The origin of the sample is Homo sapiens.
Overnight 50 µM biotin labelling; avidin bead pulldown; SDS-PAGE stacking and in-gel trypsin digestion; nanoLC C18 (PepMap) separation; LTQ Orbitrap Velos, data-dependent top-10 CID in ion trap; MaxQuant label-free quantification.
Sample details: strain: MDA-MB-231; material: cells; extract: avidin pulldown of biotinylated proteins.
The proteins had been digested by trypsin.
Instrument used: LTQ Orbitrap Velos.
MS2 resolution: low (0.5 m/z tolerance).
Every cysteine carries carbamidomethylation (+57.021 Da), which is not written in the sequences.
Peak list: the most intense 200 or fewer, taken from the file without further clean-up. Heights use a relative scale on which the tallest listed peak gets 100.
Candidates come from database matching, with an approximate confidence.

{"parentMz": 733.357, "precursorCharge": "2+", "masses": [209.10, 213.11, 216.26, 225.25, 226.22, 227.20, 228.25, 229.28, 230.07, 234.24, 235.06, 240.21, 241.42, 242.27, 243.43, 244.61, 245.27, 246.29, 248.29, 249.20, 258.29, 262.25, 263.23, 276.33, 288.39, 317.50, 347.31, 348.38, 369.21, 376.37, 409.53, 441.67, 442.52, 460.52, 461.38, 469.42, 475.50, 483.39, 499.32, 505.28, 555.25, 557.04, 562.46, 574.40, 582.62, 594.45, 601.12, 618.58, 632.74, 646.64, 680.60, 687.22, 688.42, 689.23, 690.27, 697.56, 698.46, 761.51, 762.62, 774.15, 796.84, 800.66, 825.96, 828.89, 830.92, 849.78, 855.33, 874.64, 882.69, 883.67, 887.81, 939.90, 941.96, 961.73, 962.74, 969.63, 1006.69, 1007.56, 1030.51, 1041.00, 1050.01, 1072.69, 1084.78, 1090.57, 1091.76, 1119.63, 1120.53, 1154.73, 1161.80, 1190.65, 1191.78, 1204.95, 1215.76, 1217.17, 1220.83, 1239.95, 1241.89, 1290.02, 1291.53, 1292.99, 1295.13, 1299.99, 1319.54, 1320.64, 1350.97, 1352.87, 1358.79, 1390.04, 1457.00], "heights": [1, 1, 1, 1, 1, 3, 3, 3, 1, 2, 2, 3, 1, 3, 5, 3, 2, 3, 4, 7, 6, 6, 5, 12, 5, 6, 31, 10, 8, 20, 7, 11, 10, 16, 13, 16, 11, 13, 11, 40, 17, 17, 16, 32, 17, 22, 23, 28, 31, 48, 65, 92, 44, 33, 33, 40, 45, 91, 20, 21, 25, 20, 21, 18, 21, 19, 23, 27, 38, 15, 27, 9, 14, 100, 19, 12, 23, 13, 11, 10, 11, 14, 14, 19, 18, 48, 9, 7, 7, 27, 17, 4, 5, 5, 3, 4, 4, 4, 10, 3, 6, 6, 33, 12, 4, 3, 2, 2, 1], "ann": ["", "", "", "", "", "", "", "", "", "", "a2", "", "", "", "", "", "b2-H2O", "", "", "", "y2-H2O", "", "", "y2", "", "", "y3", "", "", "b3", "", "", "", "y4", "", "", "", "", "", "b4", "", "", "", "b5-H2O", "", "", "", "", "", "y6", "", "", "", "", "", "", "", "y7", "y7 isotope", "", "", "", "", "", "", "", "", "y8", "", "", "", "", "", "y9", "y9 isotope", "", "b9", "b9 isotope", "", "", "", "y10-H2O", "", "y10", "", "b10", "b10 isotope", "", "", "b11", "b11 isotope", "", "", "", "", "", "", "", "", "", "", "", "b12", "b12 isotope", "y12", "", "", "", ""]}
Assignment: [Formyl]-SFLESIDDALAEK, 0.85 or something unlisted, 0.15
Chemical formula: C64H100N14O25
Calculated monoisotopic mass: 1464.6984 Da
Share of listed intensity explained: 38%
Protein match: TGF-beta-activated kinase 1 and MAP3K7-binding protein 1 (TAB1, Q15750)
Location: 116-128
Species: Homo sapiens
Precursor neutral mass: 1464.699 Da
Stretches of unproven order: F2-L3, D8-A9